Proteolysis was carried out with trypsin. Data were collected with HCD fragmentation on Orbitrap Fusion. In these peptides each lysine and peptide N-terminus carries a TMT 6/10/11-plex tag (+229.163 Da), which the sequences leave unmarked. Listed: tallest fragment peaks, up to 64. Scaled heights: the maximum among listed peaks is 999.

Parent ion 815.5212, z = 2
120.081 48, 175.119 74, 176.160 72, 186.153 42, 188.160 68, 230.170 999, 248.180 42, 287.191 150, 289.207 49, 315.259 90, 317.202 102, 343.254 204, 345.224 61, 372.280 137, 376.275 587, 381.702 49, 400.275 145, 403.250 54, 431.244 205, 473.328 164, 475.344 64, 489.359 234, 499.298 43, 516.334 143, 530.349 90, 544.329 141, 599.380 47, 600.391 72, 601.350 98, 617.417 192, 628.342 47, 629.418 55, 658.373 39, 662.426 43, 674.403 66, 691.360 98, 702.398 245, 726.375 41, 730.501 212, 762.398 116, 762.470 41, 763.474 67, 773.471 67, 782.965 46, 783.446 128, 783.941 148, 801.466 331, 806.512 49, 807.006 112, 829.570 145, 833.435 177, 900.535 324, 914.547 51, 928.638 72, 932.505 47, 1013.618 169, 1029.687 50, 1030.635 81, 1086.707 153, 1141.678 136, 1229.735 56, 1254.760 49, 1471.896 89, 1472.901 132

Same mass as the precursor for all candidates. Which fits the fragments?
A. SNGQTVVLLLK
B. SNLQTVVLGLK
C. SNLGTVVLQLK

C, that is, SNLGTVVLQLK. In terms of matched b and y ions, the counts are 7 for A, 9 for B and 18 for C.

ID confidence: almost certain
Peak assignments: 230.170 = intact tag, 289.207 = a1, 317.202 = b1, 376.275 = y1, 403.250 = a2, 431.244 = b2, 489.359 = y2, 516.334 = a3, 544.329 = b3, 601.350 = b4, 617.417 = y3, 674.403 = a5, 702.398 = b5, 730.501 = y4, 773.471 = a6, 801.466 = b6, 806.512 = precursor-H2O 2+, 807.006 = precursor-NH3 2+, 829.570 = y5, 900.535 = b7, 928.638 = y6, 1013.618 = b8, 1029.687 = y7, 1086.707 = y8, 1141.678 = b9, 1254.760 = b10